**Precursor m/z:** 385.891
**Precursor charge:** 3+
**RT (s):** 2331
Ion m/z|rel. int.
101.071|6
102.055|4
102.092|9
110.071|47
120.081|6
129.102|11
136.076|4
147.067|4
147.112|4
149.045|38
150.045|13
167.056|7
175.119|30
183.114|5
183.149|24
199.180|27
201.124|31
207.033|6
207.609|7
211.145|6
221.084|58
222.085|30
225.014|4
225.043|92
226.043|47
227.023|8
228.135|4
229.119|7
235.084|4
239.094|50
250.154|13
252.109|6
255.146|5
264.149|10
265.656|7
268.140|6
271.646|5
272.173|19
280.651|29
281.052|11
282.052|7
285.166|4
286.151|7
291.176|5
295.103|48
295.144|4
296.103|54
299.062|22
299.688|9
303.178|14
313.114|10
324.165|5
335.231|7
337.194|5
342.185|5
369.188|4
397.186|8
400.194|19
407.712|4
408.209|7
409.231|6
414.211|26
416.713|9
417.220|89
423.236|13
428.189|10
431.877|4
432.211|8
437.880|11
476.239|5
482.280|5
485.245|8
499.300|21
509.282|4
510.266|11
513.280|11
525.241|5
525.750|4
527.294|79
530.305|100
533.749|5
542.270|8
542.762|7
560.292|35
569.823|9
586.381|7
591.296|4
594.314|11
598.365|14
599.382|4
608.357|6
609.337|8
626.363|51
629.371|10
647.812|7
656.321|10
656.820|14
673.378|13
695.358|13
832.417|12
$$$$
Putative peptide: QRELVLNQR (firm)
Modifications: none | Molecular formula: C48H86N18O15 | Calculated mass: 1154.6520 Da | Intensity explained: 34% | Backbone bonds with an ion: 7 of 8 | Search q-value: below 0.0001 | Source protein: Ribonuclease Y (rny, A0A139KXS6) | Protein's organism: Bacteroides intestinalis | Observed mass: 1154.651 Da
Fragment matches: 530.305 [y(4)], 417.220 [y(3)], 527.294 [b(4)], 626.363 [b(5)], 175.119 [y(1)], 414.211 [b(3)], 499.300 [a(4)], 400.194 [y(3)-NH3], 598.365 [a(5)], 303.178 [y(2)], 513.280 [y(4)-NH3], 510.266 [b(4)-NH3], 264.149 [b(4)^2], 629.371 [y(5)], 609.337 [b(5)-NH3], 397.186 [b(3)-NH3], 265.656 [y(4)^2], 286.151 [y(2)-NH3], 207.609 [b(3)^2], 101.071 [a(1)], 608.357 [b(5)-H2O], 268.140 [b(2)-NH3], 255.146 [b(4)-H2O^2], 285.166 [b(2)], 509.282 [b(4)-H2O], 102.055 [Imm-E]
Looks chimeric with: LIDLNHHTGQHPR, charge 4, m/z 385.20; its peaks: 272.173 [y(2)], 409.231 [y(3)], 594.314 [y(5)], 695.358 [y(6)], 832.417 [y(7)]

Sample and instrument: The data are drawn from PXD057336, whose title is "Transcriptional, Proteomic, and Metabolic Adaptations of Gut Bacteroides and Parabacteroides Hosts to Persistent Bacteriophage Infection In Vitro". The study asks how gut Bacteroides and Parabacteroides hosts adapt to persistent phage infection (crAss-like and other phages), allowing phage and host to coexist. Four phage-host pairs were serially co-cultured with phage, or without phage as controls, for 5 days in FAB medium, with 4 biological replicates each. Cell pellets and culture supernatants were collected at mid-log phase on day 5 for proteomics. The digesting enzyme was trypsin. The measurements used Orbitrap Exploris 480 as the mass spectrometer and HCD for fragmentation.